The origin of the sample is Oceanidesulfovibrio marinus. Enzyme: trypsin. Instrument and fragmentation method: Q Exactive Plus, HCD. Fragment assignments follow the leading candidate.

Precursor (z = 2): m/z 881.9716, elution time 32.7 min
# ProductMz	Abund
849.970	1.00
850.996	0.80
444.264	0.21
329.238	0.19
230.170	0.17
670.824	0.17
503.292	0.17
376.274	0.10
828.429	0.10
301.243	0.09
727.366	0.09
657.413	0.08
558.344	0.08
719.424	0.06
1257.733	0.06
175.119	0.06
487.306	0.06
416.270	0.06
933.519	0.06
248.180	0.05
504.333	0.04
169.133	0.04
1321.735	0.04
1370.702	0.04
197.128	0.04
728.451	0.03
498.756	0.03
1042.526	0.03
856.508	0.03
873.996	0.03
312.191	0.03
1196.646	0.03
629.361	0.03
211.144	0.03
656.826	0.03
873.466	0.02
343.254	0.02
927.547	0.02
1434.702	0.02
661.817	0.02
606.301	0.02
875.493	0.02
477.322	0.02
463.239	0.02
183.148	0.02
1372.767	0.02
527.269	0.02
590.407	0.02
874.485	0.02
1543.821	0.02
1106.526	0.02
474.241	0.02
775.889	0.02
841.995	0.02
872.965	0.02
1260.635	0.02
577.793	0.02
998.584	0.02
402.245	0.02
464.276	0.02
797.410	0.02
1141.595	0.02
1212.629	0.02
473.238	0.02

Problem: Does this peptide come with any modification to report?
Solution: Yes. To report: a TMT 6/10/11-plex tag on the N-terminus and oxidation on M10.

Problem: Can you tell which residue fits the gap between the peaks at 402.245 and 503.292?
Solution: The spacing of 101.047 matches threonine (T), whose residue mass is 101.048.

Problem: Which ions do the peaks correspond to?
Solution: 175.119 = y1, 230.170 = intact tag, 301.243 = a1, 329.238 = b1, 402.245 = y4, 416.270 = b2, 487.306 = b3, 503.292 = y5, 558.344 = b4, 657.413 = b5, 728.451 = b6, 849.970 = precursor-CH4SO++, 856.508 = b7, 872.965 = precursor-H2O++, 873.466 = precursor-H2O++ isotope, 927.547 = b8, 998.584 = b9, 1042.526 = y11-CH4SO, 1106.526 = y11, 1141.595 = y12-CH4SO, 1196.646 = b11-CH4SO, 1212.629 = y13-CH4SO, 1260.635 = b11, 1370.702 = y15-CH4SO, 1434.702 = y15

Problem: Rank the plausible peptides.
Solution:
  [+229.1629]-VSAAVAQAAM[+15.9949]DTGVAR - 99%

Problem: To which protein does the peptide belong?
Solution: Malate dehydrogenase (E8L03_13895, A0ABX6NIA6), residues 390 to 405; the same sequence is also encoded elsewhere (other genes: 1).

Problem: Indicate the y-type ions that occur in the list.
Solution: y1, y4, y5, y11 and y15.

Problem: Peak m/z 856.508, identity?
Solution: You are looking at b7 at m/z 856.508, which corresponds to the first 7 residues (VSAAVAQ), charge 1+.

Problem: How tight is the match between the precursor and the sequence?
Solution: The deviation from the calculated m/z of 881.9696 is +2.3 ppm.